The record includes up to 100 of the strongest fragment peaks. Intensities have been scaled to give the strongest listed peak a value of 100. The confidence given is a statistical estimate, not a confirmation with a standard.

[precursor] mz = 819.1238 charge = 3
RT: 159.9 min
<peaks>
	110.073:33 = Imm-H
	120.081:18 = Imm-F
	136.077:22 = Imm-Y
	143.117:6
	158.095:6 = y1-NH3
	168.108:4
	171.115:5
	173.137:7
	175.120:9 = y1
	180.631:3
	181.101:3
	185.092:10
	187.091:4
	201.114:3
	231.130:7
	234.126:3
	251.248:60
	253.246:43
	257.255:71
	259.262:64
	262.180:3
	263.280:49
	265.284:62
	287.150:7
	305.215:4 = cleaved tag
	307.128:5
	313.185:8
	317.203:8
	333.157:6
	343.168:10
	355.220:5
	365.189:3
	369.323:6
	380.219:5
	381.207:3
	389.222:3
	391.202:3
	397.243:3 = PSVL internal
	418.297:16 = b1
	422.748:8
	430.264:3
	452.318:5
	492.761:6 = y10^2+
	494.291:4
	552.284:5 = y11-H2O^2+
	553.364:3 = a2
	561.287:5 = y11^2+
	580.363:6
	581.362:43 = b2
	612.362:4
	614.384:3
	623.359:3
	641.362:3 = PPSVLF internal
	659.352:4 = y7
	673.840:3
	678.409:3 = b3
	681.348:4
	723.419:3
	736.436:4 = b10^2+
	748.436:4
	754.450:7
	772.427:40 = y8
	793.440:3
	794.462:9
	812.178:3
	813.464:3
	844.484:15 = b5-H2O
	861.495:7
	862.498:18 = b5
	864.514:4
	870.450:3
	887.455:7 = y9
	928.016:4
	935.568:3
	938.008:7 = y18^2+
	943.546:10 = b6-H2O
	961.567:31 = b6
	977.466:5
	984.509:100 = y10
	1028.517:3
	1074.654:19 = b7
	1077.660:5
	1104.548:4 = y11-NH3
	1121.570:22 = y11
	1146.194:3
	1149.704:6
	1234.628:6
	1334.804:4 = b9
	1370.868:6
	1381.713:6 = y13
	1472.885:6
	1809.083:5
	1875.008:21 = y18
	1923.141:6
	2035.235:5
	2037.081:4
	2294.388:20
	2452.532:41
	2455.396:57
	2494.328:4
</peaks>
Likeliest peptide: (tmtpro)-LYPPSVLFLHPDLGLGGAER, 99%
Modifications: a TMTpro tag on the N-terminus
Molecular formula: C109[13C]7H180N26[15N]2O30
Explained intensity: 40%
Backbone bonds with an ion: 12 of 19
Source protein: Alpha-1,3/1,6-mannosyltransferase ALG2 (Alg2, A0A3L7I4P5)
Location: 12-31
Organism: Cricetulus griseus

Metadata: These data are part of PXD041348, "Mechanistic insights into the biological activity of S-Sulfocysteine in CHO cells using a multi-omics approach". The sample originates from Cricetulus griseus. Experimental condition: run type: fraction series; strain: CHO-K1 GS; material: cells; extract: tryptic peptides, high pH reversed-phase fraction; fraction: fraction 4. The protease used was trypsin. The peptides were measured on timsTOF Pro.